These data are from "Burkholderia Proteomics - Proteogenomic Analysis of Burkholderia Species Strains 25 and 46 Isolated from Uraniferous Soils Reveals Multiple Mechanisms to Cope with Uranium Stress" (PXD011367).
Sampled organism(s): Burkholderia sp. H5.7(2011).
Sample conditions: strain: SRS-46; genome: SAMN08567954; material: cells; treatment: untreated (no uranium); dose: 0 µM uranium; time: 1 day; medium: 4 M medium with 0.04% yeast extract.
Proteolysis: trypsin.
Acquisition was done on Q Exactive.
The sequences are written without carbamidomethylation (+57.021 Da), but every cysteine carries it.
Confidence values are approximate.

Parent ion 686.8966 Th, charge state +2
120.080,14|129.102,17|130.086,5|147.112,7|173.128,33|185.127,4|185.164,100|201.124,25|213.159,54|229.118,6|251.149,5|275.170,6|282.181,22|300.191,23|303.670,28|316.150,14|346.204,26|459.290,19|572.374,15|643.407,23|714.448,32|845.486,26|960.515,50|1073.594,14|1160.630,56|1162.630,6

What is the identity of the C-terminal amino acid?
The residue is lysine (K).

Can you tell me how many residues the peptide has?
14 residues in total.

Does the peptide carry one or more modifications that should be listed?
No modifications to list.

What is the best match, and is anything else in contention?
VLSLDMAALLAGAK, probability 99%

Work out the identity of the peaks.
129.102 (y1-H2O), 130.086 (y1-NH3), 147.112 (y1), 185.127 (int(AL)), 185.164 (a2), 201.124 (y2-NH3), 213.159 (b2), 229.118 (int(LD)), 275.170 (y3), 282.181 (b3-H2O), 300.191 (b3), 316.150 (int(SLD)), 346.204 (y4), 459.290 (y5), 572.374 (y6), 643.407 (y7), 714.448 (y8), 845.486 (y9), 960.515 (y10), 1073.594 (y11), 1160.630 (y12)

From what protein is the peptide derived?
Chaperone protein ClpB (clpB, A0AAE8T104, Burkholderia cepacia), residues 237 to 250 (other genes whose proteins hold it: 1).

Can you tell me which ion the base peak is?
It is a2 at m/z 185.164: the first 2 residues (VL), charge 1+, minus CO.

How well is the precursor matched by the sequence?
Theoretical m/z = 686.8971, thus error = -0.7 ppm.